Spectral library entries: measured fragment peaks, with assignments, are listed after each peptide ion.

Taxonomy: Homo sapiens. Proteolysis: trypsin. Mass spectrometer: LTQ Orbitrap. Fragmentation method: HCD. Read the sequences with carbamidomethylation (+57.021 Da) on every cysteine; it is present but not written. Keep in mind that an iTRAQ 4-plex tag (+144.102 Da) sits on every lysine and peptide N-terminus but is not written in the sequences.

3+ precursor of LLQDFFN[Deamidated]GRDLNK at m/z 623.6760
{101.088, 0.04}
{103.054, 0.09}
{110.071, 0.05}
{120.081, 0.16} [Imm-F]
{129.102, 0.13}
{130.065, 0.03}
{132.080, 0.03}
{136.076, 0.03}
{145.108, 0.09} [tag ion]
{163.120, 0.03}
{167.093, 0.05}
{242.186, 0.03}
{291.215, 0.25} [y1]
{370.257, 0.03}
{388.267, 0.13}
{404.298, 0.08}
{405.260, 0.06} [y2]
{406.232, 0.03}
{415.238, 0.03} [y6-NH3²⁺]
{423.750, 1.00} [y6²⁺]
{458.261, 0.03}
{472.753, 0.03} [y7-NH3²⁺]
{481.263, 0.15} [y7²⁺]
{499.340, 0.04} [b3]
{518.343, 0.12} [y3]
{614.365, 0.18} [b4]
{628.332, 0.15} [y9²⁺]
{633.371, 0.10} [y4]
{663.860, 0.03}
{685.845, 0.04} [y10²⁺]
{702.390, 0.04}
{741.362, 0.03} [y11-NH3²⁺]
{746.454, 0.04}
{749.872, 0.03} [y11²⁺]
{761.434, 0.03} [b5]
{801.424, 0.03}
{806.416, 0.06} [y12²⁺]
{846.492, 0.03} [y6]
{863.455, 0.03}
{1023.528, 0.03} [b7]
Posterior probability: 0.99